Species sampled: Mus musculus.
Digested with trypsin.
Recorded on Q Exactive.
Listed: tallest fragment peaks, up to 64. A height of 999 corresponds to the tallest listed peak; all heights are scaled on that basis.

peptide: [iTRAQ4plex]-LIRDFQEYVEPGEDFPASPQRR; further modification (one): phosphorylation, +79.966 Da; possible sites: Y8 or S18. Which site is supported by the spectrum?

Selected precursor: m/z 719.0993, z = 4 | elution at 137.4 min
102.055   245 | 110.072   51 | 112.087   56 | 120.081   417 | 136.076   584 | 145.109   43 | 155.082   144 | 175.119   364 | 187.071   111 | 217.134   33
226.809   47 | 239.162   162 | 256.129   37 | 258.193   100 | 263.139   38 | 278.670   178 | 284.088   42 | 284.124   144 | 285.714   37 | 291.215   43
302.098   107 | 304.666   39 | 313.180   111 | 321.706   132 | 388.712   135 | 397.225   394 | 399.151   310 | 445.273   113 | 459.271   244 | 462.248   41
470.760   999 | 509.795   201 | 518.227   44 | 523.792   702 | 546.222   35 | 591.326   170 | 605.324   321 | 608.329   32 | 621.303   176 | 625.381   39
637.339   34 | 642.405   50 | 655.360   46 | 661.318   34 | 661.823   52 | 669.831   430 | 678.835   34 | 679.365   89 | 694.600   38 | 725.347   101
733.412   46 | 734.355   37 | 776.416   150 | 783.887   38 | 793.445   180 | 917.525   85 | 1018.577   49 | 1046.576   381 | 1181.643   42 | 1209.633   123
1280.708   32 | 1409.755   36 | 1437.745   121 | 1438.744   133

S18, not Y8, is consistent with b8++ at 605.324, b8 at 1209.633 and b10 at 1437.745. S18 is the modified position, so the peptide reads [iTRAQ4plex]-LIRDFQEYVEPGEDFPAS[Phospho]PQRR.

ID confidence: 0.99
Identified fragments: 102.055 (imm E); 112.087 (imm R-NH3); 120.081 (imm F); 136.076 (imm Y); 145.109 (cleaved tag); 155.082 (internal PG); 175.119 (y1); 187.071 (internal GE); 258.193 (b1); 263.139 (internal YV); 278.670 (y4++); 284.088 (internal GED-H2O); 284.124 (internal EPG); 302.098 (internal GED); 313.180 (y5-H3PO4++); 321.706 (b4++); 397.225 (y7-H3PO4++); 399.151 (internal PGED); 470.760 (y8-H3PO4++); 523.792 (b7++); 546.222 (internal PGEDF); 605.324 (b8++); 621.303 (y11-H3PO4++); 625.381 (b4-NH3); 642.405 (b4); 669.831 (y12-H3PO4++); 694.600 (precursor-H3PO4++++); 734.355 (y13-H3PO4++); 783.887 (y14-H3PO4++); 793.445 (y7-H3PO4); 917.525 (b6); 1018.577 (a7); 1046.576 (b7); 1181.643 (a8); 1209.633 (b8); 1409.755 (a10); 1437.745 (b10); 1438.744 (b10 13C)